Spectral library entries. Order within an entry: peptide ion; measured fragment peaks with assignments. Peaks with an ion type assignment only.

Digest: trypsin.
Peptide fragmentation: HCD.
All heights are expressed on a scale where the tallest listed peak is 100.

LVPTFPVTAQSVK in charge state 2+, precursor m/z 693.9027
147.113=6 (y1)
155.082=3 (int TA-H2O)
171.113=19 (int PT-CO)
173.092=3 (int TA)
181.098=34 (int PT-H2O)
185.165=19 (a2)
187.108=2 (int SV)
199.108=30 (int PT)
213.160=11 (b2)
216.098=3 (int QS)
217.134=4 (int FP-CO)
245.129=4 (int FP)
280.167=3 (int VPT-H2O)
298.178=3 (int VPT)
328.164=32 (int PTF-H2O)
346.176=10 (int PTF)
415.242=13 (y8++)
488.777=6 (y9++)
489.281=6 (y9++ iso1)
497.270=4 (int PVTAQ)
532.314=5 (y5)
587.827=10 (y11++)
588.331=14 (y11++ iso1)
633.358=15 (y6)
732.425=4 (y7)
829.477=100 (y8)
976.553=29 (y9)
1077.598=6 (y10)
1174.644=17 (y11)
Est. probability: 0.99